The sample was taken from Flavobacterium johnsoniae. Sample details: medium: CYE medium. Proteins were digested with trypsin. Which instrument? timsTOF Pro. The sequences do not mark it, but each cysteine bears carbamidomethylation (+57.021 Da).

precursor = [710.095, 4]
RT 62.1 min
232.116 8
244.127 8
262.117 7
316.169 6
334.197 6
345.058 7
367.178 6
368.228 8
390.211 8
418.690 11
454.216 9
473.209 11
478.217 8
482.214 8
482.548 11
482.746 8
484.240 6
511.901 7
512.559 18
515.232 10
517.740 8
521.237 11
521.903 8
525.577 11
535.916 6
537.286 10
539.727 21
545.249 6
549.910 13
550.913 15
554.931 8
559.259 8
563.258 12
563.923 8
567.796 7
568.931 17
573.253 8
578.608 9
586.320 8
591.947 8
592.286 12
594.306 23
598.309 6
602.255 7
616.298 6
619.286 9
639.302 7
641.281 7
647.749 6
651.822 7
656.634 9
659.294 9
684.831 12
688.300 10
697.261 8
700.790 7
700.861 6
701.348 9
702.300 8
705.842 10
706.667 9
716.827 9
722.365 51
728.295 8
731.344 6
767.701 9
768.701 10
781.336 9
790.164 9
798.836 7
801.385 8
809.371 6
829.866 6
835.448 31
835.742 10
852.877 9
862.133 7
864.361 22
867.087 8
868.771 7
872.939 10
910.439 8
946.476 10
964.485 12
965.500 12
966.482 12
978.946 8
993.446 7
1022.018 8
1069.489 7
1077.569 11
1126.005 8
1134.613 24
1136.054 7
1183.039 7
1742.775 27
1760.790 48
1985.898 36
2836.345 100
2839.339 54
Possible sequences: {"THGAASSDHVDKEPEAAGLELQGFGWK": "high, 99%"}
Calculated mass: 2836.3416 Da
Matched intensity: 41%
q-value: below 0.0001
From protein: Catalase-peroxidase (katG, A5FD11)
Residues: 293-319
Matched peaks:
722.365,y6
1760.790,b18
1985.898,b20-NH3
835.448,y7
1742.775,b18-H2O
1134.613,y10
594.306,y5
864.361,b9
539.727,b11 2+
684.831,y26 4+
964.485,y8
1077.569,y9
473.209,b10-H2O 2+
521.237,b15 3+
537.286,y4
835.742,b25 3+
946.476,y8-H2O
705.842,parent-NH3 4+
767.701,b23 3+
716.827,b14 2+
659.294,b13-H2O 2+
781.336,b15 2+
482.746,y8 2+
478.217,b14 3+
482.214,b10 2+
867.087,y25 3+
390.211,y3
567.796,y10 2+
993.446,b20-NH3 2+
262.117,int(GFG)
484.240,int(KEPE)
367.178,b4
316.169,y2-NH3